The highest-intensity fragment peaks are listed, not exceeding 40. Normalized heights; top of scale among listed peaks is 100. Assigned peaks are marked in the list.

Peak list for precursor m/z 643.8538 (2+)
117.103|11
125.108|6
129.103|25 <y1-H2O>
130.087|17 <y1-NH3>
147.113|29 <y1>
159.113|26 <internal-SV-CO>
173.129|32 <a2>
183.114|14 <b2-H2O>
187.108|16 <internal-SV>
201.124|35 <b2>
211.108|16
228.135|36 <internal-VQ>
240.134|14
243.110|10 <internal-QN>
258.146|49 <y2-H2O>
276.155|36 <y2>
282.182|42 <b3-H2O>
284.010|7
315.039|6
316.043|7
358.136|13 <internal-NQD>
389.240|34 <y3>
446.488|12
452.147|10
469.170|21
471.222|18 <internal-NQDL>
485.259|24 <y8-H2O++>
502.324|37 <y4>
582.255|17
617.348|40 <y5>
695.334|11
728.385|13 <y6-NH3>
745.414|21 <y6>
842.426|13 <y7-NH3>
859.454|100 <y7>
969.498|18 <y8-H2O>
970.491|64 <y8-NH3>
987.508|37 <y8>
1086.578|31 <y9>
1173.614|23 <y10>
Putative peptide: LSVQNQDLIEK
Estimated confidence: 0.99
Alternatives: none found
Modifications: none | Precursor error: +4.1 ppm | Organism: Homo sapiens | Residues whose order the peaks leave open: none

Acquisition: The sample originates from Homo sapiens. Ion dissociation was performed by HCD.